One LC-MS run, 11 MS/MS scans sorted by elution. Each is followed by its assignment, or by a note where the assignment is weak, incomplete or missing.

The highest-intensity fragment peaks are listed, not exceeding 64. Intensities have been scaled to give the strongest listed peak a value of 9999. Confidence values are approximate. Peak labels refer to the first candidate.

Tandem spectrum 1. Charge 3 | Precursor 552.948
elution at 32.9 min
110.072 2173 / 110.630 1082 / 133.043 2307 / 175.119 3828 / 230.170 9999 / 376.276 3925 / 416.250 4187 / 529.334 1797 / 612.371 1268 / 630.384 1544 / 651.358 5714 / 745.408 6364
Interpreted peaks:
- y1, 175.119
- y5, 651.358
- b1, 416.250
- b2, 529.334
- b3, 630.384
- b4, 745.408
- b3-H2O, 612.371
- imm H, 110.072
- imm C(cam), 133.043
- intact tag, 230.170
Candidates, best first: {"(tmt)-WLTDTC(cam)PEHLR": 0.99}
Taxon: Danio rerio | Measured neutral mass: 1655.822 Da | Stretches of unproven order: T5-C6, P7-L10

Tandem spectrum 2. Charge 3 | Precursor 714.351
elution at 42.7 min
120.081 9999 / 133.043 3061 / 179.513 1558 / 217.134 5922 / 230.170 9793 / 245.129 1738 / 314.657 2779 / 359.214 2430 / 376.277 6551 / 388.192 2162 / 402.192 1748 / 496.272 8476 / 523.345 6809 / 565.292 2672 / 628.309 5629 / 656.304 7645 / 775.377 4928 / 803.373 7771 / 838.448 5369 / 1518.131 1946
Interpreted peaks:
- y1, 376.277
- y2, 523.345
- y5, 838.448
- b1, 359.214
- b2, 496.272
- b3, 656.304
- b4, 803.373
- b4^2+, 402.192
- a3, 628.309
- a4, 775.377
- int. FP-CO, 217.134
- int. FP, 245.129
- imm F, 120.081
- imm C(cam), 133.043
- intact tag, 230.170
Candidates, best first: {"(tmt)-EHC(cam)FPFQQGEEFK(tmt)": 0.99}
Taxon: Danio rerio | Measured neutral mass: 2140.031 Da | Stretches of unproven order: P5-Q8, G9-E11

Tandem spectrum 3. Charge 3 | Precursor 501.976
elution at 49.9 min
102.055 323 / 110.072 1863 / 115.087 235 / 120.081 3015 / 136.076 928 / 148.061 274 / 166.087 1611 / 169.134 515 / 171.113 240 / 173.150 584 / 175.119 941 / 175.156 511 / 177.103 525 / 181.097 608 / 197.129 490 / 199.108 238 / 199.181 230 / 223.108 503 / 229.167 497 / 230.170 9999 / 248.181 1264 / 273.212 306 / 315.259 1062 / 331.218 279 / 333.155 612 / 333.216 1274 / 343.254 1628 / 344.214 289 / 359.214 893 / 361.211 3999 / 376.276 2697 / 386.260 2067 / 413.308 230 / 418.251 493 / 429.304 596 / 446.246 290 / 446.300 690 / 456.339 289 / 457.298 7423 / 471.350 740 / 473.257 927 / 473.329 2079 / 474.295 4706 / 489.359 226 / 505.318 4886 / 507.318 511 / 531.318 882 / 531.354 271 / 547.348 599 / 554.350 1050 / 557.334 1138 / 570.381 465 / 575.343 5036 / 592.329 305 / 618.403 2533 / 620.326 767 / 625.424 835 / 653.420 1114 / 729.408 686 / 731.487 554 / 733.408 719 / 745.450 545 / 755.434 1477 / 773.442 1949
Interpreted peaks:
- y1, 148.061
- y2, 505.318
- y3, 618.403
- y4, 731.487
- b1, 361.211
- b2, 474.295
- b3, 575.343
- b5, 773.442
- b3-H2O, 557.334
- b5-H2O, 755.434
- a1, 333.216
- a2, 446.300
- a3, 547.348
- a5, 745.450
- imm E, 102.055
- intact tag, 230.170
Candidates, best first: {"(tmt)-MITPTIIK(tmt)E": 0.99}
Taxon: Danio rerio | Measured neutral mass: 1502.906 Da | Stretches of unproven order: P4-T5

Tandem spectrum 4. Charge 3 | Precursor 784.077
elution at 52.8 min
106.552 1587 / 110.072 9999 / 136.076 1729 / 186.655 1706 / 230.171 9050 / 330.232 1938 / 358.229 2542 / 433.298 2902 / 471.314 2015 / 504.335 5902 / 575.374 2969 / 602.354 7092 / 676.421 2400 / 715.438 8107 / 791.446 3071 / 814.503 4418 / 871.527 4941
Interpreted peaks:
- y2, 433.298
- y3, 504.335
- y4, 575.374
- y5, 676.421
- y6, 791.446
- b1, 358.229
- b2, 471.314
- b3, 602.354
- b4, 715.438
- b5, 814.503
- b6, 871.527
- a1, 330.232
- imm H, 110.072
- imm Y, 136.076
- intact tag, 230.171
Candidates, best first: {"(tmt)-QLMIVGIDC(cam)YHDTAAGK(tmt)": 0.99}
Taxon: Danio rerio | Measured neutral mass: 2349.209 Da | Stretches of unproven order: I7-H11, G16-K17

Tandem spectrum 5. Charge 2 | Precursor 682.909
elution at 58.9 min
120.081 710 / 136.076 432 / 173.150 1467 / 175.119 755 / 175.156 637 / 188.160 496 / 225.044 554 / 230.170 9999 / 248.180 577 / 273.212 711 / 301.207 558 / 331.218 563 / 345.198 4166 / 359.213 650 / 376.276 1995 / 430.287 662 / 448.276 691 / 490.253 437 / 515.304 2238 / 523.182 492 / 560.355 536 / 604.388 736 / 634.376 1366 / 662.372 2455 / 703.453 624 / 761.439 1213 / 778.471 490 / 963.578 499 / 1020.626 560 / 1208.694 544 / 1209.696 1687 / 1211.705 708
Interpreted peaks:
- y3, 604.388
- y4, 703.453
- y7, 1020.626
- b1, 345.198
- b3, 515.304
- b4, 662.372
- b5, 761.439
- a2, 430.287
- a4, 634.376
- imm F, 120.081
- intact tag, 230.170
Candidates, best first: {"(tmt)-DIGFVK(tmt)LD": 0.98}
Taxon: Danio rerio | Measured neutral mass: 1363.803 Da | Stretches of unproven order: I2-G3, K6-D8

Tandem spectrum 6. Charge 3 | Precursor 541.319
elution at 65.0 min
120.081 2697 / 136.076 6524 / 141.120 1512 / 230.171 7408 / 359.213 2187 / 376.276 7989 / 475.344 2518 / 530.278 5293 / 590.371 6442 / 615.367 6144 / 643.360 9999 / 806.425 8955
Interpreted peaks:
- y1, 376.276
- y2, 475.344
- y3, 590.371
- b1, 359.213
- b3, 530.278
- b4, 643.360
- b5, 806.425
- a4, 615.367
- imm Y, 136.076
- intact tag, 230.171
Candidates, best first: {"(tmt)-ENGLYLIDVK(tmt)": 0.99}
Taxon: Danio rerio | Measured neutral mass: 1620.935 Da | Stretches of unproven order: N2-G3

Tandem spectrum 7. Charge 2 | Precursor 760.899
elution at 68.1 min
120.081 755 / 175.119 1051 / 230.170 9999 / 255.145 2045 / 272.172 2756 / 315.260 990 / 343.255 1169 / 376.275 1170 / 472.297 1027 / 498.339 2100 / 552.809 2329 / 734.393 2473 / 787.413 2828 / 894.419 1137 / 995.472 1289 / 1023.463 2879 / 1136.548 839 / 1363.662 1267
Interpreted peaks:
- y1, 175.119
- y2, 272.172
- y4, 498.339
- y6, 787.413
- b1, 343.255
- b2, 472.297
- b4, 734.393
- b5, 894.419
- b6, 1023.463
- b7, 1136.548
- y2-NH3, 255.145
- a1, 315.260
- a6, 995.472
- imm F, 120.081
- intact tag, 230.170
Candidates, best first: {"(tmt)-IEFDC(cam)ELIPR": 0.99}
Taxon: Danio rerio | Measured neutral mass: 1519.783 Da | Stretches of unproven order: F3-D4

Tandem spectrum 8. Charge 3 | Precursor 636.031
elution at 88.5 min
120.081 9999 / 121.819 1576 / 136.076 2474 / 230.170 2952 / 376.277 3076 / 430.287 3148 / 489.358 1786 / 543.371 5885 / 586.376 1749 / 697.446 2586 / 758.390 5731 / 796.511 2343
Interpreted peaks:
- y1, 376.277
- y2, 489.358
- b2, 430.287
- b3, 543.371
- b5, 697.446
- b6, 796.511
- y3-H2O, 586.376
- imm F, 120.081
- intact tag, 230.170
Candidates, best first: {"(tmt)-SLIPGVFC(cam)AGADLK(tmt)": 0.90}
Taxon: Danio rerio | Measured neutral mass: 1905.071 Da | Stretches of unproven order: S1-L2, P4-G5, F7-D12

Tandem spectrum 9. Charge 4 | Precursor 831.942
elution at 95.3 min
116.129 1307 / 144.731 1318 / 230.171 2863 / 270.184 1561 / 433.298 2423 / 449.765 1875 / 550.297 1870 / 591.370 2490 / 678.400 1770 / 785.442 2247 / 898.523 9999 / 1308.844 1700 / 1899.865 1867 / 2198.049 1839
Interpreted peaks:
- y2, 433.298
- y4, 591.370
- y5, 678.400
- b5, 785.442
- b6, 898.523
- int. PPQNL, 550.297
- intact tag, 230.171
Candidates, best first: {"(tmt)-IQENALPMMLAEPPQNLIAQSQSGTGK(tmt)": 0.60, "another sequence or form": 0.40}
Measured neutral mass: 3323.739 Da

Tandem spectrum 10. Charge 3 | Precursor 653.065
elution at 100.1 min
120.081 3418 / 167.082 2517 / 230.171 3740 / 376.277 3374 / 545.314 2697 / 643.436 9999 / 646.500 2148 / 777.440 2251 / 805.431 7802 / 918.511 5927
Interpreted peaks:
- y1, 376.277
- y4, 643.436
- b3, 545.314
- b5, 805.431
- b6, 918.511
- a5, 777.440
- intact tag, 230.171
Candidates, best first: {"(tmt)-DLSPYLPSVIPGLK(tmt)": 0.90}
Taxon: Danio rerio | Measured neutral mass: 1956.173 Da | Stretches of unproven order: D1-S3, P4-Y5, P7-I10, P11-L13

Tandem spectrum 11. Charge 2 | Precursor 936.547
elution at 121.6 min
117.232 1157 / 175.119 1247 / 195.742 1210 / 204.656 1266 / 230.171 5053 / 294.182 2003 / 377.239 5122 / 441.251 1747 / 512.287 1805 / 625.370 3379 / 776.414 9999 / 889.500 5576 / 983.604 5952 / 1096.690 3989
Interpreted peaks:
- y1, 175.119
- y9, 983.604
- y10, 1096.690
- b1, 377.239
- b5, 776.414
- b6, 889.500
- int. PPV, 294.182
- int. PPVF, 441.251
- int. PPVFA, 512.287
- int. PPVFAI, 625.370
- intact tag, 230.171
Candidates, best first: {"(tmt)-FLGNDIPPVFAIIAR": 0.45, "(tmt)-FLGNDLPPVFAIIAR": 0.45}
The I/L forms fit the peaks equally well.
Measured neutral mass: 1871.079 Da

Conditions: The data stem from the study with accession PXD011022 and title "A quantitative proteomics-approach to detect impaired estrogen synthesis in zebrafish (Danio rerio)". The origin of the sample is Danio rerio. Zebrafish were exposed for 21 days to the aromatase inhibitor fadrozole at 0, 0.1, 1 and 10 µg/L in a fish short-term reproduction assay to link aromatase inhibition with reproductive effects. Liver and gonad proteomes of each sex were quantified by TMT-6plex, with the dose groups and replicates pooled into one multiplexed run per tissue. Sample conditions: material: testis; time: 21 days exposure. Digestion was done with trypsin. The experiment used Q Exactive as its mass spectrometer.